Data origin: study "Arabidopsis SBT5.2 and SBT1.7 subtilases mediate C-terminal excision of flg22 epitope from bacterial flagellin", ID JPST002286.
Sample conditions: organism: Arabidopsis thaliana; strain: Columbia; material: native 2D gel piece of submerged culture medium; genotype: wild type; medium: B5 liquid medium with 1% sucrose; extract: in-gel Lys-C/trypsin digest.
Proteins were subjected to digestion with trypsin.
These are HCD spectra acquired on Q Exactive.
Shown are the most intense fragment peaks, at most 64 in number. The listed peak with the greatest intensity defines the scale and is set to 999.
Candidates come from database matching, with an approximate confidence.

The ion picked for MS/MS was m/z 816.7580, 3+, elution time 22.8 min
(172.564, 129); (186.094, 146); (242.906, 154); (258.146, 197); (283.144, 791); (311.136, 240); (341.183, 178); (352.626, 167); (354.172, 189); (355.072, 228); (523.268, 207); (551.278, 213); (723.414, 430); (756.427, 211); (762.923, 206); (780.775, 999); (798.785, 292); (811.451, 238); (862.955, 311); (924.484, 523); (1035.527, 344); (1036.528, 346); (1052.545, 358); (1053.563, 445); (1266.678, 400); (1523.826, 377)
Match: FYGSNGVTVSGITIQNSPQTHLK (prob. 90%)
Modifications: none; Formula: C108H170N30O35; Theoretical neutral mass: 2447.2445 Da; Precursor mass error: +3.1 ppm; Cleavages seen: 6 of 22; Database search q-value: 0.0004; Precursor neutral mass: 2447.252 Da; Order not fixed by the main ion series: F1-Y2, G3-V9, S10-I12, T13-I14, N16-S17, P18-K23
Fragment ions: int(GVT) at 258.15 | a2 at 283.14 | b2 at 311.14 | y6 at 723.41 | y8 at 924.48 | y9-NH3 at 1035.53 | y9-NH3 13C at 1036.53 | y9 at 1052.55 | y11 at 1266.68 | y14 at 1523.83